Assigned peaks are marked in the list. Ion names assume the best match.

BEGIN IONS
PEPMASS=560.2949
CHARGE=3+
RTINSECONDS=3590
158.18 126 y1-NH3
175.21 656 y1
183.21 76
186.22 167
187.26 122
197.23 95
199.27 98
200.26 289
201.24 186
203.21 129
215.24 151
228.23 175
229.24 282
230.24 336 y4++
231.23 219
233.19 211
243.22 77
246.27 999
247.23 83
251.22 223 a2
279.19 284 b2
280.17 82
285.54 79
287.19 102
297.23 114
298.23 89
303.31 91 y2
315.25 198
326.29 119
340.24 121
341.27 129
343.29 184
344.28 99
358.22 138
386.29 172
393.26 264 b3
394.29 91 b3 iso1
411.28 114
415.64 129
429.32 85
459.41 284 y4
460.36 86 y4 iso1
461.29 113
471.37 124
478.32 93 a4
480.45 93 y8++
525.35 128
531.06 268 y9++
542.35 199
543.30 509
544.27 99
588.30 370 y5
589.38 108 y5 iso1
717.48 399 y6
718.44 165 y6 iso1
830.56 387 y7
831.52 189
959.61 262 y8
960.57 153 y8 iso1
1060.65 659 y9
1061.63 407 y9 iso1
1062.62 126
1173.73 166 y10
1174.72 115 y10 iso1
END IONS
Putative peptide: YDNLITELEEGVKR (very strong, 99%)
PTMs: none; Intensity explained: 47%; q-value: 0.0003; Species: Trypanosoma brucei; Measured neutral mass: 1677.863 Da

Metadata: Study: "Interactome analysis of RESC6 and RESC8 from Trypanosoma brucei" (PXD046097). The sample was obtained from Trypanosoma brucei. Sample details: strain: procyclic form 29-13; material: mitochondrial extract; extract: streptavidin pulldown of biotinylated proteins; genotype: RESC8-TurboID, RESC14 RNAi. Enzymatic digestion was performed using trypsin. Acquired on Orbitrap Fusion Lumos with HCD. Fragment masses are of low resolution, good to about 0.5 m/z.